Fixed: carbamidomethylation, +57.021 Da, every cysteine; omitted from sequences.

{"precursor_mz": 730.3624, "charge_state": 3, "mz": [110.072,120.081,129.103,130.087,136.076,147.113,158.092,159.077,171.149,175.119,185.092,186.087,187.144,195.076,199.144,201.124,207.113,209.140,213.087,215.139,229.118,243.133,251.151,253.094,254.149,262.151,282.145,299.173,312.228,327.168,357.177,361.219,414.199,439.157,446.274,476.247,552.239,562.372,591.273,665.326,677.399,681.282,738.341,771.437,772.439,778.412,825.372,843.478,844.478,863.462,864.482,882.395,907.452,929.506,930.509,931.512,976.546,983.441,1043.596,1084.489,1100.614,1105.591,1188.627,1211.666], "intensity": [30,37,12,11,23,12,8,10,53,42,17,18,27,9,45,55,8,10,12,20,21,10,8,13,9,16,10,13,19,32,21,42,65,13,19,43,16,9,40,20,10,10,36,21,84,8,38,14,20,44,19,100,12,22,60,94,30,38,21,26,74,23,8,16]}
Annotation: 175.119 [y(1)+ +R], 262.151 [y(2)+ +S], 361.219 [y(3)+ +V], 476.247 [y(4)+ +D], 591.273 [y(5)+ +D], 738.341 [y(6)+ +F], 825.372 [y(7)+ +S], 882.395 [y(8)+ +G], 983.441 [y(9)+ +T], 1084.489 [y(10)+ +T], 199.144 [b(2)+ +VV], 312.228 [b(3)+ +I], 562.372 [b(5)+ +LH], 677.399 [b(6)+ +N(deam)], 863.462 [b(8)+ +GE], 976.546 [b(9)+ +I], 1105.591 [b(10)+ +E], 158.092 [y(1)-NH3+], 1188.627 [b(11)-H2O+], 171.149 [a(2)+], 159.077 [int. TG], 215.139 [int. EI-CO], 243.133 [int. EI], 251.151 [int. LH], 253.094 [int. HN(deam)], 439.157 [int. HN(deam)GE], 110.072 [imm H], 120.081 [imm F]
Potential peptides:
1) VVILHN(deam)GEIETTGSFDDVSR | almost certain, 98%
Mods: deamidation on N6
Chemical formula: C94H149N25O35
Calculated mass: 2188.0648 Da
Share of listed intensity explained: 47%
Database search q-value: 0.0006
Precursor neutral mass: 2188.065 Da

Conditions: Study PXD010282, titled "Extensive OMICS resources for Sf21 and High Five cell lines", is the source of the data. Species listed for the study: Spodoptera frugiperda and Trichoplusia ni. The sample: strain: Sf21; material: cells; extract: tryptic peptides, high pH reversed-phase prefractionated; method: MaxQuant Andromeda peak list, HCD FTMS. The protease used was trypsin. Fragments with a clear isotope pattern were recalculated as singly charged ions.